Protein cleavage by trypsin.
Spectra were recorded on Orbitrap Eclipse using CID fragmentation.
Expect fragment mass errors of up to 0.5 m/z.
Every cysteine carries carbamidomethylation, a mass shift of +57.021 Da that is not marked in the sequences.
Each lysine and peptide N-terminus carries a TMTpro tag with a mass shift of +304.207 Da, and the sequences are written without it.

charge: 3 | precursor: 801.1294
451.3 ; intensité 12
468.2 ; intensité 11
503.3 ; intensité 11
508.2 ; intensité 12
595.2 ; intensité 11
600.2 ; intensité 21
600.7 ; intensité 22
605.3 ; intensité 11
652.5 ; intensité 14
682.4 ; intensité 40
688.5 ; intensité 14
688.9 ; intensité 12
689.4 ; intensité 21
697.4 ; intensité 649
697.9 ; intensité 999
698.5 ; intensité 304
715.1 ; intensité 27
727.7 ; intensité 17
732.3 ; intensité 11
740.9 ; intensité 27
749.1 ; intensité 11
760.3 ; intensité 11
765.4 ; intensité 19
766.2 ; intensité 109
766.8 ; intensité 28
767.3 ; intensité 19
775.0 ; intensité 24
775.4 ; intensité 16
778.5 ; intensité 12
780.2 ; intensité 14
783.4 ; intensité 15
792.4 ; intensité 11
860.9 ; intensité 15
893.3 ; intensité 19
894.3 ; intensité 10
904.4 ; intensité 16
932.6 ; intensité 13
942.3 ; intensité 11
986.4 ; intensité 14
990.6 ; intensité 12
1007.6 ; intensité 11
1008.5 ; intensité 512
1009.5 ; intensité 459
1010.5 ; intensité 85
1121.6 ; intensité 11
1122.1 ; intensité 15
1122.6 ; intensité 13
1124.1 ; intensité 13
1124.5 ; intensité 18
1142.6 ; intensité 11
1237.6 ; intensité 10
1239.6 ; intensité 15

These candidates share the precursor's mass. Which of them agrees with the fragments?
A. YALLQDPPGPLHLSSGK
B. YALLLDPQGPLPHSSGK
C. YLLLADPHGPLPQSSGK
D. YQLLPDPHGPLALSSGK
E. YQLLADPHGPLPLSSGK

Which one? A, YALLQDPPGPLHLSSGK.

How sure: very strong, 99%
Matched peaks: y4 (682.4) | y9²⁺ (600.7) | y11²⁺ (697.9) | b6 (1008.5)